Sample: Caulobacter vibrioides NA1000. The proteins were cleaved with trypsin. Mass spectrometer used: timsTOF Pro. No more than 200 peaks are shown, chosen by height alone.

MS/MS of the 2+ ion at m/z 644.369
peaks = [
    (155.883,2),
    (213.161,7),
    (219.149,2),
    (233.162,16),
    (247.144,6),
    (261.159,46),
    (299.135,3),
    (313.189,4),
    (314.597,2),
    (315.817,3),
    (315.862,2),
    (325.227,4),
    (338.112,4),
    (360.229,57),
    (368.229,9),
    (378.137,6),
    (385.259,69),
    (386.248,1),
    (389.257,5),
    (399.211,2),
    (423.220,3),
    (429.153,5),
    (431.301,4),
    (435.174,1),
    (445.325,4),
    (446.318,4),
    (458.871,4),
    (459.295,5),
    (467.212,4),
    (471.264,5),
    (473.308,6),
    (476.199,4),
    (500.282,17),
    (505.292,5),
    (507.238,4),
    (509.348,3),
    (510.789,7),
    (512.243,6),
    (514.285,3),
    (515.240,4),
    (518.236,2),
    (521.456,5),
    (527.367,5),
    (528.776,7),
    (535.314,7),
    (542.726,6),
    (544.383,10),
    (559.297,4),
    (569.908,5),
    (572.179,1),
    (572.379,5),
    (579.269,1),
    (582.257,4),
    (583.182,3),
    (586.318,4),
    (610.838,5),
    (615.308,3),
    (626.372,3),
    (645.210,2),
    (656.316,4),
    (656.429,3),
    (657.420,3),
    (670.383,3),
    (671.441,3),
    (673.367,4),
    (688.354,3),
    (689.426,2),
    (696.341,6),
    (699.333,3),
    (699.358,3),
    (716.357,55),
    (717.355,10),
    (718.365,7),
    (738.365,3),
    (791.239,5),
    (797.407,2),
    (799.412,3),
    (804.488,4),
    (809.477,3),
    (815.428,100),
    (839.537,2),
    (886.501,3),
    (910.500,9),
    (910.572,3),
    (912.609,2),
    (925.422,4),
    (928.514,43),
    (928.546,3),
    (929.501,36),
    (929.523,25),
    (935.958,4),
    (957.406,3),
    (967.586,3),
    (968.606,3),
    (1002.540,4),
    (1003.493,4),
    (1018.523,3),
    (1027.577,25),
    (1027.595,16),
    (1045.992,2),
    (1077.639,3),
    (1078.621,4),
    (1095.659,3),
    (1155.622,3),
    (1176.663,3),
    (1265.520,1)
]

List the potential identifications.
LFVIVTDDPLR
Chance of being right: 99%
Not ruled out: none in contention

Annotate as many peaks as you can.
385.259 y3; 500.282 y4; 615.308 y5; 716.357 y6; 815.428 y7; 928.514 y8; 1027.577 y9; 514.285 y9 2+; 261.159 b2; 360.229 b3; 473.308 b4; 572.379 b5; 368.229 y3-NH3; 699.333 y6-NH3; 797.407 y7-H2O; 399.211 y7-H2O 2+; 910.500 y8-H2O; 505.292 y9-H2O 2+; 233.162 a2; 544.383 a5; 213.161 int(VI); 219.149 int(FV-CO); 247.144 int(FV); 459.295 int(FVIV); 717.355 y6 iso1; 718.365 y6 iso2; 929.523 y8 iso1